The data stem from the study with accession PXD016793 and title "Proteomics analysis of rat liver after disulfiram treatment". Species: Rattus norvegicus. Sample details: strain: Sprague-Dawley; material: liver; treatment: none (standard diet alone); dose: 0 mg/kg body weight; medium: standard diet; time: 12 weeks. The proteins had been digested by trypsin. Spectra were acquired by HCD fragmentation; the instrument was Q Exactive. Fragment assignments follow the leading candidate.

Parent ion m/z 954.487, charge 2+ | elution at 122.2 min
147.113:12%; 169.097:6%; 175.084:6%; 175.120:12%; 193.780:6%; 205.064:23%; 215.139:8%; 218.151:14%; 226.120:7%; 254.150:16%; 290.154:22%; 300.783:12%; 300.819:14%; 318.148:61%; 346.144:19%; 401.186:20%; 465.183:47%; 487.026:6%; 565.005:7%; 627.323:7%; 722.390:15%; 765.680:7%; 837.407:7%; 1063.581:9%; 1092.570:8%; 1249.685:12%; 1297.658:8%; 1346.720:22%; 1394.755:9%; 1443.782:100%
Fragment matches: y13 (1443.78); b3 (318.15); b4 (465.18); b2 (205.06); a3 (290.15); y12 (1346.72); b4-CH4SO (401.19); b3-CH4SO (254.15); y13(2+) (722.39); y2 (218.15); y1 (147.11); y11 (1249.69)
Top candidate: M[Oxidation]GLM[Oxidation]PPGTQVEQLLYAK
Estimated confidence: 90%
Also possible: none
Measured neutral mass: 1906.959 Da